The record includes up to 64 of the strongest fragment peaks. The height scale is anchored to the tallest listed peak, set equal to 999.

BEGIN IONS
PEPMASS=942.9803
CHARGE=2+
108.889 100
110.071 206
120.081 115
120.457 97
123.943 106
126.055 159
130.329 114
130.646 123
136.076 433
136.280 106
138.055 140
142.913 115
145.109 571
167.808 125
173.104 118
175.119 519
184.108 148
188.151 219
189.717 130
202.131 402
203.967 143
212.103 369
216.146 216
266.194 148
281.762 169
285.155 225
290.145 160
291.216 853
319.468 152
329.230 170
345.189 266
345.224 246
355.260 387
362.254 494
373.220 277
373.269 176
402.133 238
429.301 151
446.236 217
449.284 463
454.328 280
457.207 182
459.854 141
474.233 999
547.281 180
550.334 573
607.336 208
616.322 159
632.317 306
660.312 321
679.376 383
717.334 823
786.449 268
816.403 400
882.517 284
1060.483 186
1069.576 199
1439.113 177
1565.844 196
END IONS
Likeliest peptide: [iTRAQ4plex]-AEEWGVQYVETSAK[iTRAQ4plex] (99%)
Modified residues: an iTRAQ 4-plex tag on the N-terminus and an iTRAQ 4-plex tag on K14
Chemical formula: C79[13C]6H129N19[15N]2O27
Calculated mass: 1883.9509 Da
Precursor error: -2.6 ppm
Explained intensity: 52%
Bonds covered: 11 of 13
Protein: Ras-related protein Ral-B (Ralb, Q9JIW9)
Measured neutral mass: 1883.946 Da
Identified fragments: 291.22 = y1 | 362.25 = y2 | 449.28 = y3 | 550.33 = y4 | 679.38 = y5 | 1069.58 = y8 | 216.15 = b1 | 345.19 = b2 | 474.23 = b3 | 660.31 = b4 | 717.33 = b5 | 816.40 = b6 | 345.22 = y2-NH3 | 188.15 = a1 | 446.24 = a3 | 632.32 = a4 | 285.16 = internal-GVQ | 136.08 = imm(Y) | 145.11 = whole tag

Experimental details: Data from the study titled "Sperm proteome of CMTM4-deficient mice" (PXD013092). Sample source (organism): Mus musculus. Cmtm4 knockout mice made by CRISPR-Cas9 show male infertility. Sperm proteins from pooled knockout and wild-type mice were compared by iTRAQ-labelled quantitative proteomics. Peptides were generated by digestion with trypsin. The mass spectrometer was Q Exactive.